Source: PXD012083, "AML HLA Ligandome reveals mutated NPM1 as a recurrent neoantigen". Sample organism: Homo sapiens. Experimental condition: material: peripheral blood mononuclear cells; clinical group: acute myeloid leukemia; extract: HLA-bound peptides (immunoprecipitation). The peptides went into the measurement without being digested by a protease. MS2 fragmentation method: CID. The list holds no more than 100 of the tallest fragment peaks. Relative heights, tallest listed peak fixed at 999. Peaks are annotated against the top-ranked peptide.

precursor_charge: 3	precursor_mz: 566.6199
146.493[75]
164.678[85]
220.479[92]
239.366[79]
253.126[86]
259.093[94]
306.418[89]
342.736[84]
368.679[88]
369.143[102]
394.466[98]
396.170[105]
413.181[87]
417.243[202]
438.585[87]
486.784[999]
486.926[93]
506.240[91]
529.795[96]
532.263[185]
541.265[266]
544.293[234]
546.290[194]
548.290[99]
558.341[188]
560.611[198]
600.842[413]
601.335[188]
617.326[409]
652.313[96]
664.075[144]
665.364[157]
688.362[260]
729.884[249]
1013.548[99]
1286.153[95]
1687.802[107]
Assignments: 417.243 y3 +LER; 546.290 y4 +E; 617.326 y5 +A; 688.362 y6 +A; 486.784 y8++ +RK; 544.293 y9++ +D; 600.842 y10++ +L; 665.364 y11++ +E; 729.884 y12++ +E; 486.926 y12+++; 369.143 b3 +(pyro)-QQE; 541.265 b9++; 532.263 b9-H2O++; 560.611 precursor-H2O+++; 259.093 int. EE
Call: (pyro)-QQEELDRKAAELER (99%)
Chemical formula: C70H116N22O27 | Monoisotopic mass: 1696.8380 Da | Precursor error: -0.1 ppm | Backbone bonds with an ion: 9 of 13 | From protein: Secretory carrier-associated membrane protein 2 (SCAMP2, O15127) | Protein's organism: Homo sapiens